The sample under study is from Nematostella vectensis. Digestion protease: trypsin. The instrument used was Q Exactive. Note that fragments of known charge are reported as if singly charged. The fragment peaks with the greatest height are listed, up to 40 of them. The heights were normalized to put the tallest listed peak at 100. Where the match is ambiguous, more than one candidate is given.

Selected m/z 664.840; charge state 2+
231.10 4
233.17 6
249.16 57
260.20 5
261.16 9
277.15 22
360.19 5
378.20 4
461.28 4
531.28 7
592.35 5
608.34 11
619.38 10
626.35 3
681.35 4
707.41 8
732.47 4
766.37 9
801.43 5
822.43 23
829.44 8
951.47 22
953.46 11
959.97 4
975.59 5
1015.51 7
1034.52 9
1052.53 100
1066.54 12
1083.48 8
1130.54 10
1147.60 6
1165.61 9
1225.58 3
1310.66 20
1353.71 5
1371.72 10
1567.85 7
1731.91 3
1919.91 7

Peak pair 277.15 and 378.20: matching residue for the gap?
The residue matching the gap of 101.05 is threonine (T), residue mass 101.05.

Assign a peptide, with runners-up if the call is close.
YLTEDVFNSLK
Estimated probability: 99%
Other possibilities: none

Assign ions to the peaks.
y2: 260.20
y4: 461.28
y5: 608.34
y6: 707.41
y7: 822.43
y8: 951.47
y9: 1052.53
y10: 1165.61
b2: 277.15
b3: 378.20
y9-H2O: 1034.52
y10-H2O: 1147.60
b3-H2O: 360.19
a2: 249.16
internal TE: 231.10

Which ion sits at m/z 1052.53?
Peak at m/z 1052.53, assigned y9: the last 9 residues (TEDVFNSLK), charge 1+.

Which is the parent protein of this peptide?
Three-domain arginine kinase (I0FXI8), residues 754 to 764 (shared; other genes: 1).

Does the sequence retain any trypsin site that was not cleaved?
No.

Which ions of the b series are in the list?
b2 and b3.